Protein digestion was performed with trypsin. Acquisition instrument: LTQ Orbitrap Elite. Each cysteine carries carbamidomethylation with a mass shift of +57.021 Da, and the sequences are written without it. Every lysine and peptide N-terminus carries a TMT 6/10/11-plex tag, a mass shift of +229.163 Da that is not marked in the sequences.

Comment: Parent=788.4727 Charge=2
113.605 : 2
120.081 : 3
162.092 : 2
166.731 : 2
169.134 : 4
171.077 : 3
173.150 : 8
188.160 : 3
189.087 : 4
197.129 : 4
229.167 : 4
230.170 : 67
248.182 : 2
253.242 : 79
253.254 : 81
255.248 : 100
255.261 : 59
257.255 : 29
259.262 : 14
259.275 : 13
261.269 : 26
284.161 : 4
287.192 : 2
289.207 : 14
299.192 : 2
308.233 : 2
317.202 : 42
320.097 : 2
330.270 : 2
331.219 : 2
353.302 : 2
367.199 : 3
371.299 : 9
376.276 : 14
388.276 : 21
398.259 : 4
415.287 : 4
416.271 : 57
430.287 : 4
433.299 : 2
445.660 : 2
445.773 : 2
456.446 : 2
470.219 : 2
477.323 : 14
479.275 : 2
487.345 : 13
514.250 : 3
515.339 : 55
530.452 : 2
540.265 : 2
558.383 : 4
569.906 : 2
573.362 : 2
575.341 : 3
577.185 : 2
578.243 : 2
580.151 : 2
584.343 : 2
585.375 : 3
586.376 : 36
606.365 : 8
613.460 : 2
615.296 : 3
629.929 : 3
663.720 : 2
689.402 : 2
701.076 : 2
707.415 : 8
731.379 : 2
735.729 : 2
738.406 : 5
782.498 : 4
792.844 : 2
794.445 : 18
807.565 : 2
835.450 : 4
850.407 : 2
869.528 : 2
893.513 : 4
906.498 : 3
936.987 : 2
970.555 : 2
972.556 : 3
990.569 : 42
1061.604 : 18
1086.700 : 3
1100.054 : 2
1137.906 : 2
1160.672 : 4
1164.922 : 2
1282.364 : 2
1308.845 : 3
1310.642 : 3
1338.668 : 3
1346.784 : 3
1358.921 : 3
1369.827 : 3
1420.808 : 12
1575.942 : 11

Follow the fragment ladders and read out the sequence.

The neutral mass is 1574.931 Da for the 2+ precursor at m/z 788.4727.

Beginning at water plus a proton (19.018), read the y ions from the C-terminus:
y1 376.276: +357.258 = K(+229.16)
y2 477.323: +101.047 = T
y3 606.365: +129.042 = E
y4 707.415: +101.050 = T
y5 794.445: +87.030 = S
y6 893.513: +99.068 = V
y7 990.569: +97.056 = P
y8 1061.604: +71.035 = A
y9 1160.672: +99.068 = V
MH+ exceeds the last y ion by 415.27, corresponding to possibly S + V, after taking off the terminal +229.16

With a proton (1.007) as the starting point, the b ladder from the N-terminus reads:
b1 317.202: +316.195 = S with the terminal +229.16
b2 416.271: +99.069 = V
b3 515.339: +99.068 = V
b4 586.376: +71.037 = A
b6 782.498: +196.122 = possibly P + V
b7 869.528: +87.030 = S

Record: peptide SVVAPVSTETK, matched; mass 1574.929 Da, calculated.

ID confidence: very high, 99%
Peak annotations: 230.17: tag ion; 284.16: internal-PVS; 289.21: a1+; 317.20: b1+; 376.28: y1+; 388.28: a2+; 398.26: b2-H2O+; 416.27: b2+; 477.32: y2+; 487.35: a3+; 514.25: internal-PVSTE; 515.34: b3+; 558.38: a4+; 586.38: b4+; 606.37: y3+; 615.30: internal-PVSTET; 689.40: y4-H2O+; 707.42: y4+; 782.50: b6+; 794.45: y5+; 869.53: b7+; 893.51: y6+; 972.56: y7-H2O+; 990.57: y7+; 1061.60: y8+; 1160.67: y9+; 1575.94: p+